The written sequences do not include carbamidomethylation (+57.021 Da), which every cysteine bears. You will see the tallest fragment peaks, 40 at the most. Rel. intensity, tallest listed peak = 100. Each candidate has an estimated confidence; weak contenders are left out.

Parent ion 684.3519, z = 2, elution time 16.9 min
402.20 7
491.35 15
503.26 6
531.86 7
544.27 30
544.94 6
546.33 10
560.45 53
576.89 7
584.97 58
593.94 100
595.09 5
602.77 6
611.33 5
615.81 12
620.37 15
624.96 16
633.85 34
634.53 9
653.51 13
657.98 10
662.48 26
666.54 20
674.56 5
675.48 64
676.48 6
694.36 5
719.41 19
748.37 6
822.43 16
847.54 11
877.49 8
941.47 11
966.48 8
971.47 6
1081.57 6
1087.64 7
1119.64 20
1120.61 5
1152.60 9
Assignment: SKADYEKHKVY (prob. 99%)
Modifications: none; Calculated mass: 1366.6881 Da; Mass error: +0.8 ppm; Cleavages seen: 7 of 10; Order not shown by the fragments: S1-K2, Y5-E6, H8-K9
Ion assignments:
402.20 7 b(4)
491.35 15 none
503.26 6 none
531.86 7 none
544.27 30 b(9)++
544.94 6 none
546.33 10 y(4)
560.45 53 none
576.89 7 y(9)++
584.97 58 b(10)-H2O++
593.94 100 b(10)++
595.09 5 none
602.77 6 none
611.33 5 none
615.81 12 none
620.37 15 none
624.96 16 none
633.85 34 none
634.53 9 none
653.51 13 none
657.98 10 none
662.48 26 none
666.54 20 none
674.56 5 y(5)
675.48 64 precursor-H2O++
676.48 6 none
694.36 5 b(6)
719.41 19 none
748.37 6 none
822.43 16 b(7)
847.54 11 none
877.49 8 none
941.47 11 b(8)-H2O
966.48 8 y(7)
971.47 6 none
1081.57 6 y(8)
1087.64 7 b(9)
1119.64 20 none
1120.61 5 none
1152.60 9 y(9)

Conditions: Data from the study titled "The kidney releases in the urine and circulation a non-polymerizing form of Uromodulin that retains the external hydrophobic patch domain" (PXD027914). The sample derives from Homo sapiens. Conditions of this sample: method: Orbitrap Fusion Lumos, chymotrypsin digest, CID. Proteolysis was carried out with chymotrypsin. The spectra were recorded with CID fragmentation. Fragments were measured at unit resolution, so match them within 0.5 m/z.